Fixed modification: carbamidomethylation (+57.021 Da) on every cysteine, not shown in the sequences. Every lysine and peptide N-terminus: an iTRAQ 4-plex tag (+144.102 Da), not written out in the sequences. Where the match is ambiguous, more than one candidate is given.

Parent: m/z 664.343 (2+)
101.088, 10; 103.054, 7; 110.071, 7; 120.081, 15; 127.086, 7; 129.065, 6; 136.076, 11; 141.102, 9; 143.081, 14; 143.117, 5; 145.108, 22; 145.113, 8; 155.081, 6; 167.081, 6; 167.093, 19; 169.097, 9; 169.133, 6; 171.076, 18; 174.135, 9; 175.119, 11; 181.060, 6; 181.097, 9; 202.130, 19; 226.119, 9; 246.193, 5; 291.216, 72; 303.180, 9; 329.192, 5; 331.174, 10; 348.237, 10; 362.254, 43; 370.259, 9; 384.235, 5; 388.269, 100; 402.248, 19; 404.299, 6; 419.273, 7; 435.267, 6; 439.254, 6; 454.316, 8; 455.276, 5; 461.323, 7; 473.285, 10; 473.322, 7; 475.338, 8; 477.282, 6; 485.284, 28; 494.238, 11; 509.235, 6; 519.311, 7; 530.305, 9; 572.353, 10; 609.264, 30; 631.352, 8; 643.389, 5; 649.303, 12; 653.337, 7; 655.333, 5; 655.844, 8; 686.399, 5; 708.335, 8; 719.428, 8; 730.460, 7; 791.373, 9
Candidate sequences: {"GEYDVTMPK": "firm"}
Theoretical neutral mass: 1326.6733 Da | Explained intensity: 42% | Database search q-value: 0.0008 | Protein: Neuroblast differentiation-associated protein AHNAK (AHNAK, Q09666)
Fragment ions: {"388.27": "y(2)", "291.22": "y(1)", "609.26": "b(4)", "145.11": "cleaved tag", "202.13": "b(1)", "136.08": "imm(Y)", "494.24": "b(3)", "331.17": "b(2)", "174.14": "a(1)", "370.26": "y(2)-H2O", "303.18": "a(2)", "791.37": "b(6)-H2O", "708.34": "b(5)", "719.43": "y(5)", "519.31": "y(3)"}

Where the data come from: Sample: Homo sapiens. The study examines the proteomic basis of intracranial aneurysm formation, rupture and subsequent cerebral vasospasm. Pooled brain vessel tissue and serum from three patient subgroups with intracranial aneurysm and a control group without cerebrovascular disorder were compared by iTRAQ labelling, with each run holding all four groups. Experimental condition: material: brain vessel tissue; groups in itraq mix: control and three intracranial aneurysm subgroups (pooled). The protease used was trypsin. MS/MS on LTQ Orbitrap, fragmentation by HCD.